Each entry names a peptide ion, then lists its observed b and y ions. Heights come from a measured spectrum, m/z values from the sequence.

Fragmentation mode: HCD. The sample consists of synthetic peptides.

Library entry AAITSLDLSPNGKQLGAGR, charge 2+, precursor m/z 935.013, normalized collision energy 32
143.081 32 b(2)
175.119 80 y(1)
232.140 30 y(2)
256.166 127 b(3)
303.178 37 y(3)
357.213 128 b(4)
360.199 135 y(4)
444.245 74 b(5)
473.283 91 y(5)
499.281 53 y(10) 2+
542.797 66 y(11) 2+
599.339 47 y(12) 2+
601.342 122 y(6)
656.852 49 y(13) 2+
672.356 110 b(7)
713.394 46 y(14) 2+
729.437 30 y(7)
756.910 72 y(15) 2+
786.458 85 y(8)
807.434 130 y(16) 2+
863.976 70 y(17) 2+
899.495 20 y(18) 2+
900.501 42 y(9)
997.554 999 y(10)
1084.586 721 y(11)
1197.670 354 y(12)
1312.697 431 y(13)
1425.781 152 y(14)
1512.813 188 y(15)
1613.861 121 y(16)

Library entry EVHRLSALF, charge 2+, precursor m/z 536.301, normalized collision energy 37
166.086 882 y(1)
229.118 38 b(2)
261.643 33 b(4) 2+
279.170 227 y(2)
318.185 74 b(5) 2+
361.701 316 b(6) 2+
366.177 80 b(3)
397.219 171 b(7) 2+
422.245 69 y(7) 2+
453.761 13 b(8) 2+
522.278 189 b(4)
635.362 47 b(5)
706.425 208 y(6)
722.394 251 b(6)
793.432 999 b(7)
843.484 444 y(7)
906.516 191 b(8)
942.552 15 y(8)

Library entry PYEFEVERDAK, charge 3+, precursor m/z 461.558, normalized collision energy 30
147.113 347 y(1)
218.150 999 y(2)
261.123 407 b(2)
333.177 13 y(3)
359.198 83 y(6) 2+
390.166 257 b(3)
423.719 77 y(7) 2+
489.278 102 y(4)
497.254 389 y(8) 2+
537.234 97 b(4)
561.775 459 y(9) 2+
583.262 321 b(9) 2+
618.321 284 y(5)
643.307 743 y(10) 2+
666.277 63 b(5)
717.389 328 y(6)
846.432 352 y(7)
993.500 433 y(8)
1122.543 60 y(9)